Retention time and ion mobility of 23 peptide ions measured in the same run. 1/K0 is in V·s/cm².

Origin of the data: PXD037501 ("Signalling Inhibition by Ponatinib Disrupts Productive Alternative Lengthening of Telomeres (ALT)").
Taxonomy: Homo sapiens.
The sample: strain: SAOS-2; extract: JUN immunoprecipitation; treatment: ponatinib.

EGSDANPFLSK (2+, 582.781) RT 30.1 min; 1/K0 = 0.837
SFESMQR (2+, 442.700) RT 14.8 min; 1/K0 = 0.734
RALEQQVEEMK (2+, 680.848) RT 21.8 min; 1/K0 = 0.926
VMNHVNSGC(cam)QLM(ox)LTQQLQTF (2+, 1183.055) RT 67.7 min; 1/K0 = 1.186
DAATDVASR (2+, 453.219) RT 12.9 min; 1/K0 = 0.763
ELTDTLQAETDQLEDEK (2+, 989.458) RT 62.6 min; 1/K0 = 1.113
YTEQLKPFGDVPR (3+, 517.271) RT 39.0 min; 1/K0 = 0.768
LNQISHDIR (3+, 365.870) RT 14.8 min; 1/K0 = 0.689
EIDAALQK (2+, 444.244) RT 19.5 min; 1/K0 = 0.747
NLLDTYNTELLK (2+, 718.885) RT 68.5 min; 1/K0 = 0.947
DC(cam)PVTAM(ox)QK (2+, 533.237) RT 11.6 min; 1/K0 = 0.787
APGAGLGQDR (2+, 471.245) RT 12.8 min; 1/K0 = 0.770
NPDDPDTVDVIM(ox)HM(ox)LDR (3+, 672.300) RT 52.9 min; 1/K0 = 0.903
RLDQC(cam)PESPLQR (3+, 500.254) RT 22.7 min; 1/K0 = 0.723
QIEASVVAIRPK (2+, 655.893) RT 30.7 min; 1/K0 = 0.952
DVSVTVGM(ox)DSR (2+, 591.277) RT 23.6 min; 1/K0 = 0.852
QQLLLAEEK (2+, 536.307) RT 30.3 min; 1/K0 = 0.852
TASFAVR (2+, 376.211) RT 16.4 min; 1/K0 = 0.687
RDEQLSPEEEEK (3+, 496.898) RT 13.2 min; 1/K0 = 0.781
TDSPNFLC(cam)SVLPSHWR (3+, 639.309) RT 75.7 min; 1/K0 = 0.863
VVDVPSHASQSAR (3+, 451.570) RT 13.2 min; 1/K0 = 0.744
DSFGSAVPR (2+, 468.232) RT 25.8 min; 1/K0 = 0.760
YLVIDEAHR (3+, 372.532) RT 25.8 min; 1/K0 = 0.697